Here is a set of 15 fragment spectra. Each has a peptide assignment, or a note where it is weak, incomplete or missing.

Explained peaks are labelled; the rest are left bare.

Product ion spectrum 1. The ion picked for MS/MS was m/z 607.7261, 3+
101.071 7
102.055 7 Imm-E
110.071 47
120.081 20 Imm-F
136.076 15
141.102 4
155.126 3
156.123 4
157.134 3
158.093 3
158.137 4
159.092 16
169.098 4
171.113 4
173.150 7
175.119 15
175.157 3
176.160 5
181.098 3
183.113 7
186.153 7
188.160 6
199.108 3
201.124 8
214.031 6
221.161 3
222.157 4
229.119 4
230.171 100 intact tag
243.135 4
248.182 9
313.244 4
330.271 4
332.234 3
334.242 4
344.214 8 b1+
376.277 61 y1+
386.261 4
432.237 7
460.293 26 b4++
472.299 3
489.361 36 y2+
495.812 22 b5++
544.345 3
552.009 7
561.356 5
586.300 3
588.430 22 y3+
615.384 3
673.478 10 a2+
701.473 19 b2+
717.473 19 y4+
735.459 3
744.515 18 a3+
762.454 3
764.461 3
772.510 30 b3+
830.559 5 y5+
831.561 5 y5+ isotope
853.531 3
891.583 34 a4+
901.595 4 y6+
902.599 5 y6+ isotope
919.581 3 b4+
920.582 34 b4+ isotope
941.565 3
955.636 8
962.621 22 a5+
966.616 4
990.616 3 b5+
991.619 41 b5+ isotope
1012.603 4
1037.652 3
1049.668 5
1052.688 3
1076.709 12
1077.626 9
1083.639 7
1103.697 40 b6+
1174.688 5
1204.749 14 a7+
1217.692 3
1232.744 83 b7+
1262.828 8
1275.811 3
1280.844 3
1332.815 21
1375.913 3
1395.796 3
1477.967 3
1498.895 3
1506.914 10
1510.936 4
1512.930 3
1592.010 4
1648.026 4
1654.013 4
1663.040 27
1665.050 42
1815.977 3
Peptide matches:
1. [+229.1629]-NK[+229.1629]AFALEVIK[+229.1629] as its M+1 isotope: high, 99%

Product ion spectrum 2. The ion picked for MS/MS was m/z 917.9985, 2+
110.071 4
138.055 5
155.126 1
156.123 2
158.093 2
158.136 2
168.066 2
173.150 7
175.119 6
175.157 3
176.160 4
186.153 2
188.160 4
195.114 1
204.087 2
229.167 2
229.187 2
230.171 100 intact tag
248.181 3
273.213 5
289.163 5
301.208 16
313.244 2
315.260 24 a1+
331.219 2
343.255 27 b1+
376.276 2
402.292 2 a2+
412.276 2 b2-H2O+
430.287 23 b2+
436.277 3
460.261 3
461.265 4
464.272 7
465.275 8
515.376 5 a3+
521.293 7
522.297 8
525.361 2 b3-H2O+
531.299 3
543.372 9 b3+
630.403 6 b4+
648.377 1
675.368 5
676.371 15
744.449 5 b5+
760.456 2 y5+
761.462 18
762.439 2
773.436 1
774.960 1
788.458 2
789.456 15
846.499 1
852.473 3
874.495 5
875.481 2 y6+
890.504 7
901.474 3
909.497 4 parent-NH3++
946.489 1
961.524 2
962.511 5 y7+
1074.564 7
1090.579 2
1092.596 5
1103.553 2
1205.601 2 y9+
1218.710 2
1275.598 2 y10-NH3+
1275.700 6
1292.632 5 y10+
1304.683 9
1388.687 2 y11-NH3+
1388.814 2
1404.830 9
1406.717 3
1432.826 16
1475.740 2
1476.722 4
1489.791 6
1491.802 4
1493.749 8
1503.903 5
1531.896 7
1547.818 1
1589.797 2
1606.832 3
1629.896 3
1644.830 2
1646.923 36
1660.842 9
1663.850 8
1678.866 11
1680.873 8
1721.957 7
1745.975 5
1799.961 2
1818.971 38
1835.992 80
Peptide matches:
1. [+229.1629]-ISLSNESN[+0.9840]K[+229.1629]VNGN: medium, 80%
2. [+229.1629]-ISLSN[+0.9840]ESNK[+229.1629]VNGN: very low, 5%
The peaks do not settle the modification site.

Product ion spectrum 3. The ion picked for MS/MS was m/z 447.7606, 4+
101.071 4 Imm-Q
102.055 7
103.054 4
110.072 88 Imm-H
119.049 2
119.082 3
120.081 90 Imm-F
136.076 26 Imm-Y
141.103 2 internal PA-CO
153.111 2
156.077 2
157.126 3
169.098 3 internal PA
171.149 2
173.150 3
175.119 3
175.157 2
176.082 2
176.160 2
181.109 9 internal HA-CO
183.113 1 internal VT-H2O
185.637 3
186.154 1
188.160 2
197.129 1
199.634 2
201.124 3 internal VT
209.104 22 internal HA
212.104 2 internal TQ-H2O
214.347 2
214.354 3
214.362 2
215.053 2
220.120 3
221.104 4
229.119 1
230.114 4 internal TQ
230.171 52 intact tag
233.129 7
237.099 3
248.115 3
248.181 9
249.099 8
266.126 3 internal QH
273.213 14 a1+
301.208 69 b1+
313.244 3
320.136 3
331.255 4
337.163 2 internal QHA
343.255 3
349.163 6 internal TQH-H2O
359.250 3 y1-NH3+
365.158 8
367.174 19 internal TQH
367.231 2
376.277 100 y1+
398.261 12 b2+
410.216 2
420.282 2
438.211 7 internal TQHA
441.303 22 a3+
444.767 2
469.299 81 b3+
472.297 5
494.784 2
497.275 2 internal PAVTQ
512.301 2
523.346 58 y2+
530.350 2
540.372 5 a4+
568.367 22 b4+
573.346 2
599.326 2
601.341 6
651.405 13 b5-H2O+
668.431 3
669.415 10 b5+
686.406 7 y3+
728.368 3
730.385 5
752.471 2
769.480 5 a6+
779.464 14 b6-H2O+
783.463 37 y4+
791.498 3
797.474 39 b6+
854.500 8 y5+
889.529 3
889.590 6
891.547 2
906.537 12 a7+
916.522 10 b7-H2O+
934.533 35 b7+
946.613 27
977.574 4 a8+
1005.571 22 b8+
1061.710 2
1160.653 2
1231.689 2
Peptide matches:
1. [+229.1629]-APAVTQHAPYFK[+229.1629]: high, 99%

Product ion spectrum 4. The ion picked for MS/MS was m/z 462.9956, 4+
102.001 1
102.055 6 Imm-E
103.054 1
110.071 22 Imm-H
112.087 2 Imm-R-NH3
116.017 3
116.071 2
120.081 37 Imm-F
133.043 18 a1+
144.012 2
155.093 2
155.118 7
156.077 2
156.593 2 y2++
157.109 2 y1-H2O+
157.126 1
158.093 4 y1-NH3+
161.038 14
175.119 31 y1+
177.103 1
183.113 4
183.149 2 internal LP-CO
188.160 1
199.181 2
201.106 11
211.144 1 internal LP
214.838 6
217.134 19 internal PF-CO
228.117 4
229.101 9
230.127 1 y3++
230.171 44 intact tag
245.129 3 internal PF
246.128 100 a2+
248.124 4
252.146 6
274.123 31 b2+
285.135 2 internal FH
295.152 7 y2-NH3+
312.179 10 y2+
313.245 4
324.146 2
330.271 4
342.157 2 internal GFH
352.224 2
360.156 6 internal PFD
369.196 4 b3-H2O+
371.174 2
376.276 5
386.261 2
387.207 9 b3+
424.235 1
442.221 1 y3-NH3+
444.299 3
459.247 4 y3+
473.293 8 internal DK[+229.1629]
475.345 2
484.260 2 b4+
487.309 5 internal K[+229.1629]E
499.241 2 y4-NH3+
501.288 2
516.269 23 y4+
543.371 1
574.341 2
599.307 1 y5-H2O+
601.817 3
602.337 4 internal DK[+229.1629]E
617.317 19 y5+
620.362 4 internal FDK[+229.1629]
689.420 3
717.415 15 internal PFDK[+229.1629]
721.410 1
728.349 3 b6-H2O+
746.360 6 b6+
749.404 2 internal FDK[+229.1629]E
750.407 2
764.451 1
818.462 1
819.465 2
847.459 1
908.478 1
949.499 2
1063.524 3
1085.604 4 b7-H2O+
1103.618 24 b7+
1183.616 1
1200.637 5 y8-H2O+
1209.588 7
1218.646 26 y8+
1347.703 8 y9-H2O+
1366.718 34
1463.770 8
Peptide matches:
1. C[+57.0215]ILPFDK[+229.1629]ETGFHR: high, 99%

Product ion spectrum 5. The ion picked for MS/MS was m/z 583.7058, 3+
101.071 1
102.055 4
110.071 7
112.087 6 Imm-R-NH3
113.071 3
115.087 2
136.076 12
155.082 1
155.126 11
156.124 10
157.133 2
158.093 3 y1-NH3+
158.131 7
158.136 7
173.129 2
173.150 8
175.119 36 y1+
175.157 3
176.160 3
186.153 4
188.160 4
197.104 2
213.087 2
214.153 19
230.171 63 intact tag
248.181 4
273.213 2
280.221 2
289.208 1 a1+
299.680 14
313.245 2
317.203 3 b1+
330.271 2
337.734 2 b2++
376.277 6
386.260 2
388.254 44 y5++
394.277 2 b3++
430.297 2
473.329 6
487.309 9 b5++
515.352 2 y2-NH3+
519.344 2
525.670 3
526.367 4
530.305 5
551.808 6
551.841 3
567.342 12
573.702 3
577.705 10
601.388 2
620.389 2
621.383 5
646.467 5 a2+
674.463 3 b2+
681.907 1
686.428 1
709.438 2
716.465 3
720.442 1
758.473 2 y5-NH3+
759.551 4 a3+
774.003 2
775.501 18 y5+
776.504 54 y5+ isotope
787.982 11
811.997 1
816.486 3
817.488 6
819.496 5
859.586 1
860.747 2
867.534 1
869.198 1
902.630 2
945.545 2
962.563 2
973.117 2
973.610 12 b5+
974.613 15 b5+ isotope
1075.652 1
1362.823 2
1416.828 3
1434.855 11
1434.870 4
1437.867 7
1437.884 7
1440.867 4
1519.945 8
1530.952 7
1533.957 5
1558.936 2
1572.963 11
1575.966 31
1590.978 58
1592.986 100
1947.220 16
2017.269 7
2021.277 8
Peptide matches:
1. [+229.1629]-SK[+229.1629]IADGSVK[+229.1629]R as its M+1 isotope: fairly high, 95%

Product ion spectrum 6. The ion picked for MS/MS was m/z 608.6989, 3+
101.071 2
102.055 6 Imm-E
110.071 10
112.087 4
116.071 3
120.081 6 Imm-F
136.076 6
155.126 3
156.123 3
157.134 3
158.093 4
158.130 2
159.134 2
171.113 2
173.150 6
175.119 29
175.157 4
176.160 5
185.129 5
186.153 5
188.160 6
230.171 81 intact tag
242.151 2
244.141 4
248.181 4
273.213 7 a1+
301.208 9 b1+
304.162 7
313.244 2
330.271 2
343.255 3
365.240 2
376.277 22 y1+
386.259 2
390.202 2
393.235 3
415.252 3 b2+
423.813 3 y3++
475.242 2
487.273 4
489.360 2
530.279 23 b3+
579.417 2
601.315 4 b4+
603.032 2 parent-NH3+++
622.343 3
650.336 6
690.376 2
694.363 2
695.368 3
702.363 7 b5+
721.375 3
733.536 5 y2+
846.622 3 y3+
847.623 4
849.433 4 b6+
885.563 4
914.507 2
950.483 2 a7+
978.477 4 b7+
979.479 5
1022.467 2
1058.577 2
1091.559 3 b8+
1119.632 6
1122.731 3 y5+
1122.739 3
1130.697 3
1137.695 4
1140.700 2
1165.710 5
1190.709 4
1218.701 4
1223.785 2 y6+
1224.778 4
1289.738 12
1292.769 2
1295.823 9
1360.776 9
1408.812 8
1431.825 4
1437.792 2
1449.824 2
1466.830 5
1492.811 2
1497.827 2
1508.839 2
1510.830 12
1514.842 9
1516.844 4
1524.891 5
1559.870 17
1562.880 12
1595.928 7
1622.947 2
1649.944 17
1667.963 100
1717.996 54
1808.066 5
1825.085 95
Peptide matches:
1. [+229.1629]-ANDATFEIK[+229.1629]K[+229.1629]: fairly high, 90%

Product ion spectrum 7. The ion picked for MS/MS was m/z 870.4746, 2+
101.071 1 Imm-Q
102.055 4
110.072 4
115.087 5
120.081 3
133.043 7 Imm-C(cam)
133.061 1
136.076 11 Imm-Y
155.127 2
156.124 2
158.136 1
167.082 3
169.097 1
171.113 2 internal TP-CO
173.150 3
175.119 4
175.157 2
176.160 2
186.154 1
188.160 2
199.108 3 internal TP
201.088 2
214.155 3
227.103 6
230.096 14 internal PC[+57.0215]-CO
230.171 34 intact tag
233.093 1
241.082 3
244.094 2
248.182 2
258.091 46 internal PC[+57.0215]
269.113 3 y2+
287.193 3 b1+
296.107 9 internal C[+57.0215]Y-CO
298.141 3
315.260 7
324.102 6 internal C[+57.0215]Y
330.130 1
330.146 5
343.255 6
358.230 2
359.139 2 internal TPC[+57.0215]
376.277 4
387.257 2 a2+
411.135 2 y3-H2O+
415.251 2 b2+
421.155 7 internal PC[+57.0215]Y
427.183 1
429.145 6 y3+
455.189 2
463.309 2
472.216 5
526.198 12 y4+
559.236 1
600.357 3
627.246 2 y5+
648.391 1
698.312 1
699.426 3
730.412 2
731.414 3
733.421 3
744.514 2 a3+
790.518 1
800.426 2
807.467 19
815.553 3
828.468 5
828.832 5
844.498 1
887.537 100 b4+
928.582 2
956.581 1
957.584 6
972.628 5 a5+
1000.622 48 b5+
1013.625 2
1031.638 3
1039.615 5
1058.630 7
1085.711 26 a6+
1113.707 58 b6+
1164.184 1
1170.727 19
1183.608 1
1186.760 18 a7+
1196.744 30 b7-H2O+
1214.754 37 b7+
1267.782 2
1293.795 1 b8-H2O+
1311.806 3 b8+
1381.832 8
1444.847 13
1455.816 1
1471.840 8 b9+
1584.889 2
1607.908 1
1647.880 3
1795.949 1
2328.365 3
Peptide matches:
1. [+229.1629]-GQK[+229.1629]DLLTPC[+57.0215]YS: high, 99%

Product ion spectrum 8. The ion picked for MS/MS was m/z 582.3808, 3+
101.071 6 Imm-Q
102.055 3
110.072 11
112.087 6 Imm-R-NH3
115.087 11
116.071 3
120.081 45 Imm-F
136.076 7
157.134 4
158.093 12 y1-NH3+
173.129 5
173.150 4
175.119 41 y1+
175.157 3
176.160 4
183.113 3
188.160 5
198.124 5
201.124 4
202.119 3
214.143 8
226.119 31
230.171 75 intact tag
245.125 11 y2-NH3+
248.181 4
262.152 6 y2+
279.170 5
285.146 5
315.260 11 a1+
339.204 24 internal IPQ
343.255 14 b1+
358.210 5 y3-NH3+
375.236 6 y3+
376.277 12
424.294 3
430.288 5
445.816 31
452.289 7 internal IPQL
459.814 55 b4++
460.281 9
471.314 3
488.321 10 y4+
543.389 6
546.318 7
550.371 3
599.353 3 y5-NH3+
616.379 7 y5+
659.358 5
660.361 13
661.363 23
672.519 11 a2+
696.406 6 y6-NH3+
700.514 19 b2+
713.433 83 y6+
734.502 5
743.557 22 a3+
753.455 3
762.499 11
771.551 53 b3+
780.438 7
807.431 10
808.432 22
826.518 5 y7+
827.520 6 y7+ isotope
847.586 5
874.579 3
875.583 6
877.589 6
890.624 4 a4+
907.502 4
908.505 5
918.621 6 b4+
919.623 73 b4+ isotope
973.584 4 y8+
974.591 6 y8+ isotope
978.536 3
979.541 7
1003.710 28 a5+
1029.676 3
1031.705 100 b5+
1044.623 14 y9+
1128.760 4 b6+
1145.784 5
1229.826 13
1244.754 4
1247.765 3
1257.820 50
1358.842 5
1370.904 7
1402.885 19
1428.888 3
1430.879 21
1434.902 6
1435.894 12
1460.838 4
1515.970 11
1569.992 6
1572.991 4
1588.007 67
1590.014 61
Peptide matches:
1. [+229.1629]-LK[+229.1629]AFIPQLLSR as its M+1 isotope: high, 99%

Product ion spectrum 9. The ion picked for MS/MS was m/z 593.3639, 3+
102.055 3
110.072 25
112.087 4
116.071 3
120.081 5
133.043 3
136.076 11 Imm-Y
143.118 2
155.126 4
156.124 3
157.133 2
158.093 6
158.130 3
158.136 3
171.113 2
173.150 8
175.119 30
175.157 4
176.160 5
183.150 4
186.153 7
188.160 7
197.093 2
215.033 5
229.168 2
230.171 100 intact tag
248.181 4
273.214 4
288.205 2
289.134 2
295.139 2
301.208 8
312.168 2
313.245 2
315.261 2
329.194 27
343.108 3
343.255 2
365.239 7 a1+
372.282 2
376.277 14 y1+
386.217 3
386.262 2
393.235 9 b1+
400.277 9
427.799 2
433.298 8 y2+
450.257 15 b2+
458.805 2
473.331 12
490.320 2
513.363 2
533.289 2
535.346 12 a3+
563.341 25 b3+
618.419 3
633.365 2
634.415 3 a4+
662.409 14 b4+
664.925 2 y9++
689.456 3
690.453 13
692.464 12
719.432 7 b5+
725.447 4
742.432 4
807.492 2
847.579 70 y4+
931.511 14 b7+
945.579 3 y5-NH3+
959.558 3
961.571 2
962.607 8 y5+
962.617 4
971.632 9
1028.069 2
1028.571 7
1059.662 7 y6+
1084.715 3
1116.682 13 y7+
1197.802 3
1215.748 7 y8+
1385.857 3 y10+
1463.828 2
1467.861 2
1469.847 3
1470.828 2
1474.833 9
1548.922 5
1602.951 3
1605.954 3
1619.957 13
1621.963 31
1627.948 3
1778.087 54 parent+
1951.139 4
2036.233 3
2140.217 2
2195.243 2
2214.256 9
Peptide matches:
1. [+229.1629]-YGLVGPN[+0.9840]GK[+229.1629]GK[+229.1629]: high, 99%

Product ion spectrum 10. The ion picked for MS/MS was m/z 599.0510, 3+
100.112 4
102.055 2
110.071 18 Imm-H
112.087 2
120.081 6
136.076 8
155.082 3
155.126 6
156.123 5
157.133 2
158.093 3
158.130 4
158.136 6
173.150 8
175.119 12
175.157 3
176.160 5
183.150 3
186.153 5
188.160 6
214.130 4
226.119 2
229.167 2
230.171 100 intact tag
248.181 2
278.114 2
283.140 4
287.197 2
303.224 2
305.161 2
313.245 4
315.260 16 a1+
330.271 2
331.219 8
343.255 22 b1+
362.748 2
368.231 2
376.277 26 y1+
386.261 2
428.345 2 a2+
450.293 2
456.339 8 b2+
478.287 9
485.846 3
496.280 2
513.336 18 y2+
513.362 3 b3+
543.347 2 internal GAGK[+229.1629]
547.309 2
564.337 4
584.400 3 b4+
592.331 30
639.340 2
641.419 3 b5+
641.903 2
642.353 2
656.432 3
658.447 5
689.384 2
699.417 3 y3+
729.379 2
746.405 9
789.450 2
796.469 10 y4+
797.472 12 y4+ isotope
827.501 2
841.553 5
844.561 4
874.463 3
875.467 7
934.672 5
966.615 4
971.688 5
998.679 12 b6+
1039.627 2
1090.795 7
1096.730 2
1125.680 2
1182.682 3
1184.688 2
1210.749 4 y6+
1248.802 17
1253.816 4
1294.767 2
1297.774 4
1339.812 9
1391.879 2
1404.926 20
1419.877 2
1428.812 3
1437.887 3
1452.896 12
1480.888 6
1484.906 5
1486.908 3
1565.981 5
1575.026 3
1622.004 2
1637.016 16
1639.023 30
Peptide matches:
1. [+229.1629]-IIGAGK[+229.1629]PWHK[+229.1629] as its M+1 isotope: high, 99%

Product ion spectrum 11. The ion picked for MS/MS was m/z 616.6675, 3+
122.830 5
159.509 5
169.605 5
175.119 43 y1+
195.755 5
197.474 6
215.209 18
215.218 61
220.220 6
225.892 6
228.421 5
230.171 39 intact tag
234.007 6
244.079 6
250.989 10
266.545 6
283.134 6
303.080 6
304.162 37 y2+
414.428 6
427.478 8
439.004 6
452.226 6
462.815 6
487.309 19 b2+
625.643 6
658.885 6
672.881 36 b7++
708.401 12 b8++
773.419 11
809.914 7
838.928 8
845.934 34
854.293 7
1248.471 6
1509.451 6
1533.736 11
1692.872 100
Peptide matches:
1. K[+229.1629]EK[+229.1629]EQNEAEER: low, 55%
2. [+229.1629]-KEK[+229.1629]EQNEAEER: very low, 30%
The peaks do not settle the modification site.

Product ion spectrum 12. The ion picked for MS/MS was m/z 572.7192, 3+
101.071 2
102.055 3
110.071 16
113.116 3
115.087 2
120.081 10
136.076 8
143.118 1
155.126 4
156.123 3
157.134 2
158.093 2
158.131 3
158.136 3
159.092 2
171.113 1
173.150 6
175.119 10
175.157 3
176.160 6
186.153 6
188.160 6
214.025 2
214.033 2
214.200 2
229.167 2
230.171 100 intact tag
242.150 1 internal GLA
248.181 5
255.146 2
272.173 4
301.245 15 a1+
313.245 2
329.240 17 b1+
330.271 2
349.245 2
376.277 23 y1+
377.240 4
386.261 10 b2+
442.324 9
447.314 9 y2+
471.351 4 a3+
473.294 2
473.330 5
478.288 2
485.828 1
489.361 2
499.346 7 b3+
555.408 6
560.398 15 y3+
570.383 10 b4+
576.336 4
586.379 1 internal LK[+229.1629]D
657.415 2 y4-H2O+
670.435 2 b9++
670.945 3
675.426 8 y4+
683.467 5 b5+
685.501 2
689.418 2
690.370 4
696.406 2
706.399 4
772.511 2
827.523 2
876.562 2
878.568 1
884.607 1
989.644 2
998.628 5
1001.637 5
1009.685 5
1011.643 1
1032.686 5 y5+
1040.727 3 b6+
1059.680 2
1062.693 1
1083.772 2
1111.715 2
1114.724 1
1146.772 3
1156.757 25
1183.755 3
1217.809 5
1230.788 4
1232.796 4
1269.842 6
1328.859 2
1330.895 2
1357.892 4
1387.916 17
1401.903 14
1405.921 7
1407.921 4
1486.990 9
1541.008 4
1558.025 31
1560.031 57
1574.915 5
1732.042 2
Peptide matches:
1. [+229.1629]-VGLALK[+229.1629]DLAK[+229.1629] as its M+1 isotope: high, 99%

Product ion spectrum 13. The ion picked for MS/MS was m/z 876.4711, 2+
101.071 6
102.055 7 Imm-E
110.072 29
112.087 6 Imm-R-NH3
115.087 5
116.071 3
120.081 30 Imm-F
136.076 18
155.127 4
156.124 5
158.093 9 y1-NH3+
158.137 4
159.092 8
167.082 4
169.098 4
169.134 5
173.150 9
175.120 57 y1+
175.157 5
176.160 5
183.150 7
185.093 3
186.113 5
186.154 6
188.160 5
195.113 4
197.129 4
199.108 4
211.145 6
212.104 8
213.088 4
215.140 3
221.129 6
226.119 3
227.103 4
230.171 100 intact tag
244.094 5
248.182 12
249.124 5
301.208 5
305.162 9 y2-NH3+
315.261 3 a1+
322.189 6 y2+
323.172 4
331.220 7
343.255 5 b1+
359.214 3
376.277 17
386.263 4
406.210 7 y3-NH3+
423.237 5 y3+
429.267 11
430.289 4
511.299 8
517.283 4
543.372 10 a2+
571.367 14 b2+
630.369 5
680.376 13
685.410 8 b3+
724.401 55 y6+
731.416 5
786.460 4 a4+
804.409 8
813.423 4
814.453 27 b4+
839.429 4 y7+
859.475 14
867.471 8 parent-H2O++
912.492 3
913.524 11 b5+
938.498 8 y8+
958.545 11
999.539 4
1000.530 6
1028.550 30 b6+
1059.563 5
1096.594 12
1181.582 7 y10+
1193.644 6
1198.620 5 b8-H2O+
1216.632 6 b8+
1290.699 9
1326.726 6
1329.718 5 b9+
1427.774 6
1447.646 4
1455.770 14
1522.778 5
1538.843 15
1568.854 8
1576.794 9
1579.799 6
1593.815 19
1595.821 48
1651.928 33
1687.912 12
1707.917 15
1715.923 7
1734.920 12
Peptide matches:
1. [+229.1629]-IK[+100.0160]NEVDSTLTFR: fairly high, 90%

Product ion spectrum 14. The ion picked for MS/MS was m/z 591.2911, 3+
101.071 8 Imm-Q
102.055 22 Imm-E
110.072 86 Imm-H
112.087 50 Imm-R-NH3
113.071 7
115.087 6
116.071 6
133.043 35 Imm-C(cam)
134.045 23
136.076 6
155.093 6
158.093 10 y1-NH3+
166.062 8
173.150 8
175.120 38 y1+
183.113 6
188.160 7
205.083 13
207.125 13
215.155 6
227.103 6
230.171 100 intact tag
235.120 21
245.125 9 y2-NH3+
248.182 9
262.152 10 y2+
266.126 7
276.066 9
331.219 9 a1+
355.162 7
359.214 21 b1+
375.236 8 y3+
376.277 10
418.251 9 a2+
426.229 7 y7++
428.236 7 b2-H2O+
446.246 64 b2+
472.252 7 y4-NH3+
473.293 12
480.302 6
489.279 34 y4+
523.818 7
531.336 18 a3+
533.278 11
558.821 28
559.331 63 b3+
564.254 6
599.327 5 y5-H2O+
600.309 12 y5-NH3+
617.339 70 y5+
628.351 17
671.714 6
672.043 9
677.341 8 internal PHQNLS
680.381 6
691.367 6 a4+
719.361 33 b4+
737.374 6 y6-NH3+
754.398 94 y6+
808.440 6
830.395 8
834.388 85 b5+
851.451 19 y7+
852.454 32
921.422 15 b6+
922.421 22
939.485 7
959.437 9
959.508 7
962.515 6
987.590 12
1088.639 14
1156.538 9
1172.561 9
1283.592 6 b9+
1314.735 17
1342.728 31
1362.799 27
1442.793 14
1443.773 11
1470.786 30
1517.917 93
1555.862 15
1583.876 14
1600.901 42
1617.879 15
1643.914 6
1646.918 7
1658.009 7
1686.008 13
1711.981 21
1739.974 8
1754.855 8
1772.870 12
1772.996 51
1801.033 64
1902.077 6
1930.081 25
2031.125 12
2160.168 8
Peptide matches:
1. [+229.1629]-ESLC[+57.0215]DSPHQNLSR: high, 99%

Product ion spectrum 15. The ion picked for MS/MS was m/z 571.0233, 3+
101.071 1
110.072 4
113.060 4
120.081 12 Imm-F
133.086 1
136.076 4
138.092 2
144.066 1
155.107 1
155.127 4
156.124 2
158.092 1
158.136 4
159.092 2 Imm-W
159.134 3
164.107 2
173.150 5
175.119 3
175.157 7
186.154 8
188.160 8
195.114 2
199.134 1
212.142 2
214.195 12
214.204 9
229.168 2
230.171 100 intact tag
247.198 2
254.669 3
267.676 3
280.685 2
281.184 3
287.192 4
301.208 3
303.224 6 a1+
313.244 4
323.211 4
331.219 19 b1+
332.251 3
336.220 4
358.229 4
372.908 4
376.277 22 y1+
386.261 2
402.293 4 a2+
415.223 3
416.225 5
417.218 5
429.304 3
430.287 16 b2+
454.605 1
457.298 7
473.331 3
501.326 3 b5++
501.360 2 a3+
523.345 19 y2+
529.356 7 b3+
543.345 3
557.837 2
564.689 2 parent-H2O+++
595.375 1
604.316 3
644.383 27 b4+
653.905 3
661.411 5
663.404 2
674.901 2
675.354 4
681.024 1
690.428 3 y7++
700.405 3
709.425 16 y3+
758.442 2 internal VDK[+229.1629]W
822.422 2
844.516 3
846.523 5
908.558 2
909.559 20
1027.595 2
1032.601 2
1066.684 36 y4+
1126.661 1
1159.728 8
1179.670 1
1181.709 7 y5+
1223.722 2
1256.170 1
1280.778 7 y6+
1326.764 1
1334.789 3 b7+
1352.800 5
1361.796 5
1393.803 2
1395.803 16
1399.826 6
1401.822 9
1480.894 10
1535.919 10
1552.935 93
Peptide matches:
1. [+229.1629]-TVVDK[+229.1629]WFK[+229.1629] as its M+1 isotope: high, 99%

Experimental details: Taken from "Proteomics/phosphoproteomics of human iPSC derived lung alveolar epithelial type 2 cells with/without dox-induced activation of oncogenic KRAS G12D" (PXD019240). The sample is from Homo sapiens. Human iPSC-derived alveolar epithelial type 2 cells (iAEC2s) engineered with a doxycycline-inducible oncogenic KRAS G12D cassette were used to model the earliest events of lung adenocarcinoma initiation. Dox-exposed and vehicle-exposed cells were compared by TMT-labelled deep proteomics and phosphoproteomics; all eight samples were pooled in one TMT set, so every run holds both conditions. Cleavage enzyme: trypsin. Recorded on Q Exactive HF-X. Fragments with a clear isotope pattern were recalculated as singly charged ions.